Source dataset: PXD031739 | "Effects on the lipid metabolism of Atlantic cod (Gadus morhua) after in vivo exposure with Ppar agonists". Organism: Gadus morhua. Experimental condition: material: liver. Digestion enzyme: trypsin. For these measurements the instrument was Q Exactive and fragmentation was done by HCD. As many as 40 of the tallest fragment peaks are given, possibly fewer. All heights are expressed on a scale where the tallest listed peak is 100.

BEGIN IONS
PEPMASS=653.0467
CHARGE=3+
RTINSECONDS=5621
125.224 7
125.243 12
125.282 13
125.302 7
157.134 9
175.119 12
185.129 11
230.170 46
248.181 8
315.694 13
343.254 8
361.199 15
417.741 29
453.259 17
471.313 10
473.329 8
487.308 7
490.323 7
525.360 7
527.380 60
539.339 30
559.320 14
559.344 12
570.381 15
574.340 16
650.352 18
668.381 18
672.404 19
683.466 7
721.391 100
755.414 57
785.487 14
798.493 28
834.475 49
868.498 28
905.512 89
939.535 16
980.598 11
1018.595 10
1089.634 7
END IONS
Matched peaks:
539.339,y2
668.381,y3
755.414,y4
868.498,y5
939.535,y6
490.323,b2
650.352,b3
721.391,b4
834.475,b5
905.512,b6
1018.595,b7
1089.634,b8
157.134,int. AL-CO
185.129,int. AL
487.308,int. EK(tmt)
574.340,int. SEK(tmt)
230.170,cleaved tag
Ranked matches:
1. (tmt)-FLC(cam)ALALALSEK(tmt)Y, probability 98%
Elemental formula: C86[13C]8H151N17[15N]2O23S
Monoisotopic mass: 1956.1160 Da
Share of listed intensity explained: 60%
Cleavages seen: 10 of 12
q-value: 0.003
Observed mass: 1956.118 Da
Stretches of unproven order: F1-L2, K12-Y13